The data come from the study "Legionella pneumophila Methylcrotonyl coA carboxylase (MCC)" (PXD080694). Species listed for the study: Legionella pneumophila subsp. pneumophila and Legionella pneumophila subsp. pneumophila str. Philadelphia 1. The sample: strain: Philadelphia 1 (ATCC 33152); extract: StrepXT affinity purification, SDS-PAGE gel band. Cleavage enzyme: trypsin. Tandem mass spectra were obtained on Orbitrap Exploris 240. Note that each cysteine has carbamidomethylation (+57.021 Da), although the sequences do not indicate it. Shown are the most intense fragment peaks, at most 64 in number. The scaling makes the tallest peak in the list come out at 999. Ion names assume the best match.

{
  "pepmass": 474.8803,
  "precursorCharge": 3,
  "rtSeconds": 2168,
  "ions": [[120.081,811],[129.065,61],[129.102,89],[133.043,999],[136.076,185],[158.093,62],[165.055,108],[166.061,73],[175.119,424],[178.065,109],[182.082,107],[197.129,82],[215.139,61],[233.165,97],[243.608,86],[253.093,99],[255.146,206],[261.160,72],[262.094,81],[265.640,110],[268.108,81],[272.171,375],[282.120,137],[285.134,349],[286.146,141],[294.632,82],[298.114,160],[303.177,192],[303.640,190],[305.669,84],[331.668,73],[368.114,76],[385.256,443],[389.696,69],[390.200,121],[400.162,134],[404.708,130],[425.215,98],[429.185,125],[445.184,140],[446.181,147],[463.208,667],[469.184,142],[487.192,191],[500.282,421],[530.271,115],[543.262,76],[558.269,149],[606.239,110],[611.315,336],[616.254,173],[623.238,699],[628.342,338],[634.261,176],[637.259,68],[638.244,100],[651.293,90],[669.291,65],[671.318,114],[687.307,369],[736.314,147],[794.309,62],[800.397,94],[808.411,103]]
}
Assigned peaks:
- y1, 175.12
- y2, 303.18
- y3, 463.21
- y4, 623.24
- y5, 736.31
- b3, 298.11
- b4, 445.18
- b5, 558.27
- b6, 687.31
- b7, 800.40
- y1-NH3, 158.09
- y2-NH3, 286.15
- y3-NH3, 446.18
- b6-H2O, 669.29
- b10-NH3 2+, 616.25
- a5, 530.27
- int. FIE, 390.20
- immonium F, 120.08
- immonium C(cam), 133.04
Call: GSH[Oxidation]FIELCCQR
Posterior probability: 70%
Neutral mass: 1421.619 Da